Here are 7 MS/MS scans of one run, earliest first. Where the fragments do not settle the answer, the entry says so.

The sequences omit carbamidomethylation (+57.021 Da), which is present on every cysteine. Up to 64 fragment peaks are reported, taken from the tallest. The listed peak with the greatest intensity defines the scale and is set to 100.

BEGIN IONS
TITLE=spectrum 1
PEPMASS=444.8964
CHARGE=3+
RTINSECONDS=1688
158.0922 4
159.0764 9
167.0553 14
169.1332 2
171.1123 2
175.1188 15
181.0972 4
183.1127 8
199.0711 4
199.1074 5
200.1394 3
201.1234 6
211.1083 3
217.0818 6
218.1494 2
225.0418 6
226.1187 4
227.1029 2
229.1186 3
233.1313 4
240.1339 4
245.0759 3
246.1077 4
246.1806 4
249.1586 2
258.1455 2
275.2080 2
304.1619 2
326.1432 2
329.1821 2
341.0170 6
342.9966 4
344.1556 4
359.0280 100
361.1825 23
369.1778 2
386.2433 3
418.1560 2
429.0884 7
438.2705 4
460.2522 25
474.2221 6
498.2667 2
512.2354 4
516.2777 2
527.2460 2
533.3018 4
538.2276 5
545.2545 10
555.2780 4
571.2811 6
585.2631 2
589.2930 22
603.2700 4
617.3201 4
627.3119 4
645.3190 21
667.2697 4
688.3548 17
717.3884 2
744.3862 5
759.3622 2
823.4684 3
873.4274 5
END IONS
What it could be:
1. KVGGSSEVEVGER	99%
Formula: C54H93N17O22
Peak assignments:
175.1188	y1
304.1619	y2
361.1825	y3
181.0972	y3++
460.2522	y4
589.2930	y5
688.3548	y6
369.1778	y11+++
516.2777	b6
645.3190	b7
744.3862	b8
873.4274	b9
158.0922	y1-NH3
344.1556	y3-NH3
571.2811	y5-H2O
498.2667	b6-H2O
627.3119	b7-H2O
617.3201	a7

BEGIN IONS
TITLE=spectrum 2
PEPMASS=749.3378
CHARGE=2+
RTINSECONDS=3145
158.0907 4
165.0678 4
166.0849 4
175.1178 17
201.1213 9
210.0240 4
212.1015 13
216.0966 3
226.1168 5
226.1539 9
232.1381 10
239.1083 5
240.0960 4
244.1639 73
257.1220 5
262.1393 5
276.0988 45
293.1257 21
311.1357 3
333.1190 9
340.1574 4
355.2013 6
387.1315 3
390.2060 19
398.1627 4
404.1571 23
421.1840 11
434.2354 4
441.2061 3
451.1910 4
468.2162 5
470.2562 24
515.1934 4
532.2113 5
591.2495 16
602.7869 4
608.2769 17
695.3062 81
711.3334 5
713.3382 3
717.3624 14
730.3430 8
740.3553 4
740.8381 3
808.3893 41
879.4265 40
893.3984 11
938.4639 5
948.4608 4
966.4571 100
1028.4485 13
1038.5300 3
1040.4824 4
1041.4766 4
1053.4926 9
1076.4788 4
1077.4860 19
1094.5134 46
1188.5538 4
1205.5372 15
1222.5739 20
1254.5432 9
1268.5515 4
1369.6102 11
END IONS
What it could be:
1. AGM[Oxidation]QQSAISW[Dioxidation]GTGR	90%
Formula: C60H96N20O23S
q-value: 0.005
Peak assignments:
175.1178	y1
232.1381	y2
390.2060	y4
608.2769	y5
695.3062	y6
808.3893	y7
879.4265	y8
966.4571	y9
1094.5134	y10
1222.5739	y11
1369.6102	y12
276.0988	b3
404.1571	b4
532.2113	b5
158.0907	y1-NH3
591.2495	y5-NH3
1077.4860	y10-NH3
1205.5372	y11-NH3
602.7869	y11-H2O++
212.1015	b3-CH4SO
340.1574	b4-CH4SO
387.1315	b4-NH3
468.2162	b5-CH4SO
515.1934	b5-NH3
201.1213	internal IS
216.0966	internal QS
257.1220	internal QQ
333.1190	internal GM[Oxidation]Q

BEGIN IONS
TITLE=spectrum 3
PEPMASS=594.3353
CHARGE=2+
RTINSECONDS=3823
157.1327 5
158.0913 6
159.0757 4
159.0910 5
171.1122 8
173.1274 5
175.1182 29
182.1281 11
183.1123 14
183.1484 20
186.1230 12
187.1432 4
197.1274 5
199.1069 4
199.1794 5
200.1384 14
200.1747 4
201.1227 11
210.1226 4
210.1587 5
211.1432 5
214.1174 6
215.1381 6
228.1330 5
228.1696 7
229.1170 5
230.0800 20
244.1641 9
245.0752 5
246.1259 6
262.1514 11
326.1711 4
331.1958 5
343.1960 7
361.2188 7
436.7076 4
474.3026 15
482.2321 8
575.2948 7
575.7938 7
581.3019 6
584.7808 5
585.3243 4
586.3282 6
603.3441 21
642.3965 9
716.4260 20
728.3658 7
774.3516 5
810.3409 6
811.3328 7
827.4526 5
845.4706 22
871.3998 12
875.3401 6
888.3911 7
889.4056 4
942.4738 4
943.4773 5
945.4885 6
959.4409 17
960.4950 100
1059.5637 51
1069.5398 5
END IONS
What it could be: no peptide assigned

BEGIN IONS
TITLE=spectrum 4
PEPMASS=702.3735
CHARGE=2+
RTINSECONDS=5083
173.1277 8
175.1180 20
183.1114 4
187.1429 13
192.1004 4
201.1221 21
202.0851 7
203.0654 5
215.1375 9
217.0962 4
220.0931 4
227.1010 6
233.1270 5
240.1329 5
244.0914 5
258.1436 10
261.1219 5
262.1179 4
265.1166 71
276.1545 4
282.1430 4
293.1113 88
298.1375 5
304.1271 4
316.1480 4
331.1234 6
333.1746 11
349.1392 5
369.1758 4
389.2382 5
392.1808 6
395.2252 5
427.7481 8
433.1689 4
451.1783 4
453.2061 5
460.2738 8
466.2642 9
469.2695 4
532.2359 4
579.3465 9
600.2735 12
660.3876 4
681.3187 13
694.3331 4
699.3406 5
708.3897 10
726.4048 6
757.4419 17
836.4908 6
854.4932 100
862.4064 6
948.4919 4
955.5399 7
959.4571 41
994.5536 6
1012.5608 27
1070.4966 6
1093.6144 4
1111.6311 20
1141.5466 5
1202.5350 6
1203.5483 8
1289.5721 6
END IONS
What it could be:
1. YEVGTPP[Oxidation]ALALEK	50%
Peak assignments:
276.1545	y2
389.2382	y3
460.2738	y4
757.4419	y7
854.4932	y8
427.7481	y8++
955.5399	y9
1012.5608	y10
1111.6311	y11
293.1113	b2
392.1808	b3
258.1436	y2-H2O
836.4908	y8-H2O
469.2695	y9-H2O++
994.5536	y10-H2O
1093.6144	y11-H2O
532.2359	b5-H2O
265.1166	a2
282.1430	internal PP[Oxidation]A
369.1758	internal GTPP[Oxidation]
395.2252	internal PP[Oxidation]AL
466.2642	internal PP[Oxidation]ALA
579.3465	internal PP[Oxidation]ALAL

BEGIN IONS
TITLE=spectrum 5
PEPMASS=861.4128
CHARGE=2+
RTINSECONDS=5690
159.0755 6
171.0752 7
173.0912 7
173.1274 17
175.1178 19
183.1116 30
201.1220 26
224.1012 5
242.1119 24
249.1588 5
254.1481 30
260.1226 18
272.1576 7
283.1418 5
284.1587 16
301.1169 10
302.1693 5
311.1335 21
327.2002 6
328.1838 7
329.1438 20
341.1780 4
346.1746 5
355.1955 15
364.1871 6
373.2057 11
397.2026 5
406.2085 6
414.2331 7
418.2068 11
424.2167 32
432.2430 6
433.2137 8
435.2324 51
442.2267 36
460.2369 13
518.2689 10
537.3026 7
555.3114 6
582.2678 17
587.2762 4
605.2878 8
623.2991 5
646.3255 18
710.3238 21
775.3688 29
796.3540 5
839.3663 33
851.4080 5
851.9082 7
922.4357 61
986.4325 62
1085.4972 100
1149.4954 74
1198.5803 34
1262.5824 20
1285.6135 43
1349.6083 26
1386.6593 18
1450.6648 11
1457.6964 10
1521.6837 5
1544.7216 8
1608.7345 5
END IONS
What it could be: no reliable match

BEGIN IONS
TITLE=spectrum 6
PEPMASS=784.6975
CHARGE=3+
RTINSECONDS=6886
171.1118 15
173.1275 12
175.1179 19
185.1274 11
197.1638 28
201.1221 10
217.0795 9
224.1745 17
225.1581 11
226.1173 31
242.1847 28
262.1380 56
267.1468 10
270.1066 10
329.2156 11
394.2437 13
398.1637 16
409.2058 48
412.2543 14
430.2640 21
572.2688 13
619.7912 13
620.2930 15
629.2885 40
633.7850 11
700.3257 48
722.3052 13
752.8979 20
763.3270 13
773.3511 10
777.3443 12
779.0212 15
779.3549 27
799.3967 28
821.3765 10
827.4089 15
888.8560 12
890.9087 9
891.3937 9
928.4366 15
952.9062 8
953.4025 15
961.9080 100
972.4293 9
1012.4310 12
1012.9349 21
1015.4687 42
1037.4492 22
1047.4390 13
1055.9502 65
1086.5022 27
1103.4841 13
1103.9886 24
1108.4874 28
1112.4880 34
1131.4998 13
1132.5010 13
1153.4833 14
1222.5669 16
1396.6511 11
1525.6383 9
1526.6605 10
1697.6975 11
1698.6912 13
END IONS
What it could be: no reliable match

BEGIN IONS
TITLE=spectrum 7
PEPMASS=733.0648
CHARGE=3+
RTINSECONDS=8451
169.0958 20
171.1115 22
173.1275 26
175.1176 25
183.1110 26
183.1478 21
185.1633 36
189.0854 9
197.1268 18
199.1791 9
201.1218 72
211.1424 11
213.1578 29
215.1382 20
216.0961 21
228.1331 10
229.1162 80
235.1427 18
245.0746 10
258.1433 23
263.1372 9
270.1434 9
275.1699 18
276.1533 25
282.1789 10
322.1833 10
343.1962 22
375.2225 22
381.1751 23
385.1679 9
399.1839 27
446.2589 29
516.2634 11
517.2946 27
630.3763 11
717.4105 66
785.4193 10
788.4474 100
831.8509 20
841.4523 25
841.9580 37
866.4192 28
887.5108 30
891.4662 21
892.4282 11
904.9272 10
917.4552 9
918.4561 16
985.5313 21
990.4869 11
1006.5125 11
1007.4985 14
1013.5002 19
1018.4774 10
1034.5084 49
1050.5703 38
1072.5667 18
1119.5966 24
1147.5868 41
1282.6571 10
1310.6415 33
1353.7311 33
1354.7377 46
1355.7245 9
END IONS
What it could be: no confident match

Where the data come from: The protein sample was treated with trypsin for digestion. Analysis was carried out on Q Exactive.